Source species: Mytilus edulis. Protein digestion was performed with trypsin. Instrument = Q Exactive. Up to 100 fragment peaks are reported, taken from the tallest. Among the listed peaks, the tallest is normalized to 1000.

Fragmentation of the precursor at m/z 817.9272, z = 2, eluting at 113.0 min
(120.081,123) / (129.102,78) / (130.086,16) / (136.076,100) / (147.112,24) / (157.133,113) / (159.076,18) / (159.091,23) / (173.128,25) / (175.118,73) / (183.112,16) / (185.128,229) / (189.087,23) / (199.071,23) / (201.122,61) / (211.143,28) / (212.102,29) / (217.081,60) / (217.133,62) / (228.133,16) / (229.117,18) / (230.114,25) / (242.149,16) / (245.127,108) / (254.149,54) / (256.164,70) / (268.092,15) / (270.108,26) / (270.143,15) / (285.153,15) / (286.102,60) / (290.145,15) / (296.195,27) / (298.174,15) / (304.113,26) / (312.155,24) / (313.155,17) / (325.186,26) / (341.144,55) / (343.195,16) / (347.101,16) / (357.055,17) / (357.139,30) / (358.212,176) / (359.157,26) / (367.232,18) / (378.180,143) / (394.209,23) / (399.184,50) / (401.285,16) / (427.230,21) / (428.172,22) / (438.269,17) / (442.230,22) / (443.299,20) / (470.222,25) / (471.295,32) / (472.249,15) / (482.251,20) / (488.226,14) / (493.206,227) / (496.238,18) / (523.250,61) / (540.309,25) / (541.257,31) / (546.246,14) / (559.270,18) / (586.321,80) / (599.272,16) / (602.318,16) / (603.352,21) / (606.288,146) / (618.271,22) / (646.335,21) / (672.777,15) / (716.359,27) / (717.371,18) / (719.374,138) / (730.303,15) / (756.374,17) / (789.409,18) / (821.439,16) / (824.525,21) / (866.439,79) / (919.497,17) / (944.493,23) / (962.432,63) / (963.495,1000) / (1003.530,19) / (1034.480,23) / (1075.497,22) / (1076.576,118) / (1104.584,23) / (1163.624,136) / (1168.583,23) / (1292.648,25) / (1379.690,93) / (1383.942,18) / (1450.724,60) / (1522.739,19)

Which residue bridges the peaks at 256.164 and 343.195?
Spacing 87.031 -> serine (S), residue mass 87.032.

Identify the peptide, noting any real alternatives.
IAASESLPFLIDC[Carbamidomethyl]AK
Est. probability: 99%

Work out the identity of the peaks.
- Imm-F, 120.081
- y1-H2O+, 129.102
- y1-NH3+, 130.086
- y1+, 147.112
- a2+, 157.133
- AS internal, 159.076
- b2+, 185.128
- SE-CO internal, 189.087
- SE-H2O internal, 199.071
- y2-NH3+, 201.122
- LP internal, 211.143
- AAS-H2O internal, 212.102
- SE internal, 217.081
- PF-CO internal, 217.133
- ID internal, 229.117
- AAS internal, 230.114
- PF internal, 245.127
- b3+, 256.164
- SES-H2O internal, 286.102
- SLP internal, 298.174
- SES internal, 304.113
- b4-H2O+, 325.186
- b4+, 343.195
- DC[Carbamidomethyl]A internal, 347.101
- LPF internal, 358.212
- AASE internal, 359.157
- y3+, 378.180
- LPFL internal, 471.295
- y8++, 482.251
- y4+, 493.206
- b6-H2O+, 541.257
- b6+, 559.270
- PFLID internal, 586.321
- y5+, 606.288
- y6+, 719.374
- y7+, 866.439
- y8+, 963.495
- y9+, 1076.576
- y10+, 1163.624
- y11+, 1292.648
- y12+, 1379.690
- y13+, 1450.724

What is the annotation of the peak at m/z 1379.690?
The ion y12+ gives the peak at m/z 1379.690; it corresponds to the last 12 residues (SESLPFLIDCAK), charge 1+.

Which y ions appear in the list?
y1, y3, y4, y5, y6, y7, y8, y9, y10, y11, y12 and y13.

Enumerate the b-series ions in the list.
b2, b3, b4 and b6.